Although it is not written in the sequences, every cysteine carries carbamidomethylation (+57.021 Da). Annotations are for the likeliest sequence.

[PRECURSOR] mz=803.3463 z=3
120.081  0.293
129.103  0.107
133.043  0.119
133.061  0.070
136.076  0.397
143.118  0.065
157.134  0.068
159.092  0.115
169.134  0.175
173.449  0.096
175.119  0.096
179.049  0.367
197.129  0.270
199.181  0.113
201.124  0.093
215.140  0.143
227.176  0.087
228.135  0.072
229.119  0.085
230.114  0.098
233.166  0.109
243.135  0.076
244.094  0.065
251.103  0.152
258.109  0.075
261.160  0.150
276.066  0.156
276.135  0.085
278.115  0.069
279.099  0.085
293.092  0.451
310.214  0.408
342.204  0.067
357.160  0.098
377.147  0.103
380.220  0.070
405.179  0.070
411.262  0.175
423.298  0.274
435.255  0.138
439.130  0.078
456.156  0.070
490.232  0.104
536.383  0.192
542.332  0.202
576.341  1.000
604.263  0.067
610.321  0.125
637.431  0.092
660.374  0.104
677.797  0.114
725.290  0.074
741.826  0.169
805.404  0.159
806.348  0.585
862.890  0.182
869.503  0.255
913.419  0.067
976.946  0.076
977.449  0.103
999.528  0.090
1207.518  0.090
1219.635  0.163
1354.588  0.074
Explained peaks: 179.049 = y1; 293.092 = y2; 456.156 = y3; 357.160 = b3; 725.290 = b6; 1207.518 = b10; 604.263 = b10++; 1354.588 = b11; 677.797 = b11++; 741.826 = b12++; 806.348 = b13++; 862.890 = b14++; 976.946 = b16++; 276.066 = y2-NH3; 439.130 = y3-NH3; 133.043 = a1; 342.204 = internal-LID; 405.179 = internal-FQE; 120.081 = imm(F); 136.076 = imm(Y); 159.092 = imm(W); 977.449 = b16++ M+1
Proposed peptides:
1. CPVCAHPQAWFQELIDYNC (99%)
Modifications: only the fixed ones
Molecular formula: C106H150N28O31S3
Matched intensity: 38%
Precursor neutral mass: 2407.017 Da
Order not shown by the fragments: C1-V3, C4-H6, P7-W10, I15-D16

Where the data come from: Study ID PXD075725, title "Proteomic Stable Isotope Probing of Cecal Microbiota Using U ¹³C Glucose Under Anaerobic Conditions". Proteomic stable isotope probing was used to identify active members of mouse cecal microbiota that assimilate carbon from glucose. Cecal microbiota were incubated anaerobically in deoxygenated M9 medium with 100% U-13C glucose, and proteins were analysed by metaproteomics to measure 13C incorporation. Experimental condition: organism: mouse cecal microbiota; treatment: 100% U-13C glucose labelling; medium: deoxygenated M9 medium with 0.3 g/L sodium thioglycolate; setting: anaerobic incubation. Digestion of the proteins employed trypsin. Acquisition details: instrument Orbitrap Fusion Lumos, fragmentation HCD.